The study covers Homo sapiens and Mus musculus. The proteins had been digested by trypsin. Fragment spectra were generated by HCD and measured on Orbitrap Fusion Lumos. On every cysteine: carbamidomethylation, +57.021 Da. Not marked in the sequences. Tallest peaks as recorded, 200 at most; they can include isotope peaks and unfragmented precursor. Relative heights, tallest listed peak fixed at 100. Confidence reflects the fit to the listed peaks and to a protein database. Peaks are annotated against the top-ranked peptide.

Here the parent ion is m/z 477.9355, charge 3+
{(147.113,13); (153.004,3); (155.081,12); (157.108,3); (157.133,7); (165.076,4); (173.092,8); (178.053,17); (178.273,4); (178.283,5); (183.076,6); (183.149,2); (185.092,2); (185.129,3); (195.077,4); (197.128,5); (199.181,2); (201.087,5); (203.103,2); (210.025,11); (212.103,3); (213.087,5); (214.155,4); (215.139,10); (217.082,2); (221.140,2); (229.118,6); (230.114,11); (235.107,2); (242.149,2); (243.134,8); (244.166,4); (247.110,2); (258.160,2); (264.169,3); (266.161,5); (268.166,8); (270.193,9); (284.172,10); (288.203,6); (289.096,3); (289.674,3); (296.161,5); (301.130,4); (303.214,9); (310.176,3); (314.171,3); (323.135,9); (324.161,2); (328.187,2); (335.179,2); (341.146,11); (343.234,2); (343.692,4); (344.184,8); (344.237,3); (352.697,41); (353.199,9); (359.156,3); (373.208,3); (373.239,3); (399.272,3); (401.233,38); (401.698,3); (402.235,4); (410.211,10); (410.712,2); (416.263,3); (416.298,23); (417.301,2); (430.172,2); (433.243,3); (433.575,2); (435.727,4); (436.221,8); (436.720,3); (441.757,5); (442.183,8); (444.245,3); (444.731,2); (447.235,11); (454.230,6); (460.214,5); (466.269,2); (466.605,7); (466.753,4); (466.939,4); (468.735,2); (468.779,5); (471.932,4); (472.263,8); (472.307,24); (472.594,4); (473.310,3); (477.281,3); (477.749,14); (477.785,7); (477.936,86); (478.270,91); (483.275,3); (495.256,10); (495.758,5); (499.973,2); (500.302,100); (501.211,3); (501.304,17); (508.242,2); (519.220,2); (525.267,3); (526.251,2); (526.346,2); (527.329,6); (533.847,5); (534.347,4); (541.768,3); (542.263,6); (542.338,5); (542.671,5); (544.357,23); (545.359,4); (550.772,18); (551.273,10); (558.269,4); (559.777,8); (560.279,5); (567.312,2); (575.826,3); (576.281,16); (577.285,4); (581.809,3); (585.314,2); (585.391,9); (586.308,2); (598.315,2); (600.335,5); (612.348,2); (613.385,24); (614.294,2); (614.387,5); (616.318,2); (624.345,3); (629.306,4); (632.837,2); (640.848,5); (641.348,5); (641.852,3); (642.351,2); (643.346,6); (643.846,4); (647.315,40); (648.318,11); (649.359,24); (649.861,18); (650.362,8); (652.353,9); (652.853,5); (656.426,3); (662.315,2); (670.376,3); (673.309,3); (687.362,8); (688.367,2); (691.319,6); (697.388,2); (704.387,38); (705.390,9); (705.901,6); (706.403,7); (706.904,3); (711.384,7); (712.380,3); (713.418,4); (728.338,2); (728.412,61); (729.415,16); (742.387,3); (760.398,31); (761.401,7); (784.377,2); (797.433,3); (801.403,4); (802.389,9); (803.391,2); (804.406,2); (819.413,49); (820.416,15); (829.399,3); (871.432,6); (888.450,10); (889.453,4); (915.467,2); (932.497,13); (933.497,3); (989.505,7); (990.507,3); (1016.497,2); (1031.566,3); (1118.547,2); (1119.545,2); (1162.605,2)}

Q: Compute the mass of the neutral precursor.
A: With 1.00728 as the proton mass, (m/z − 1.00728) × 3 = 1430.785 Da.

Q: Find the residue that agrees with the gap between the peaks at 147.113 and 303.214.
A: The residue mass of arginine (R) is 156.101, which matches the gap of 156.101.

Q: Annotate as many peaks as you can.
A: 147.113 is y1 | 303.214 is y2 | 416.298 is y3 | 544.357 is y4 | 704.387 is y5 | 352.697 is y5(2+) | 819.413 is y6 | 410.211 is y6(2+) | 932.497 is y7 | 466.753 is y7(2+) | 1031.566 is y8 | 1162.605 is y9 | 581.809 is y9(2+) | 270.193 is b2 | 401.233 is b3 | 500.302 is b4 | 613.385 is b5 | 728.412 is b6 | 888.450 is b7 | 1016.497 is b8 | 643.346 is b10(2+) | 399.272 is y3-NH3 | 526.346 is y4-H2O | 527.329 is y4-NH3 | 264.169 is y4-NH3(2+) | 687.362 is y5-NH3 | 344.184 is y5-NH3(2+) | 801.403 is y6-H2O | 802.389 is y6-NH3 | 401.698 is y6-NH3(2+) | 915.467 is y7-NH3 | 483.275 is b4-NH3 | 711.384 is b6-NH3 | 373.239 is a3 | 472.307 is a4 | 585.391 is a5 | 471.932 is precursor-H2O(3+) | 472.263 is precursor-NH3(3+) | 477.936 is precursor(3+) | 214.155 is internal QL-CO | 229.118 is internal LD | 242.149 is internal QL | 289.096 is internal CQ | 328.187 is internal VLD | 353.199 is y5(2+) isotope | 402.235 is b3 isotope | 410.712 is y6(2+) isotope | 417.301 is y3 isotope | 472.594 is precursor-NH3(3+) isotope | 473.310 is a4 isotope | 478.270 is precursor(3+) isotope | 501.304 is b4 isotope | 545.359 is y4 isotope | 614.387 is b5 isotope | 643.846 is b10(2+) isotope | 688.367 is y5-NH3 isotope | 705.390 is y5 isotope | 729.415 is b6 isotope | 803.391 is y6-NH3 isotope | 820.416 is y6 isotope | 889.453 is b7 isotope | 933.497 is y7 isotope

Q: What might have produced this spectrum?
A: RIMVLDCQLRK
Est. probability: 0.99

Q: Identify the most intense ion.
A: Ion: b4. m/z: 500.302. Corresponds to the first 4 residues (RIMV), charge 1+.

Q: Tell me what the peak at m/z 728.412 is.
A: The annotation at m/z 728.412 is b6, which stands for the first 6 residues (RIMVLD), charge 1+.

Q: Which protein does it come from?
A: Syntaxin-binding protein 4 (STXBP4, Q6ZWJ1, Homo sapiens), residues 405 to 415.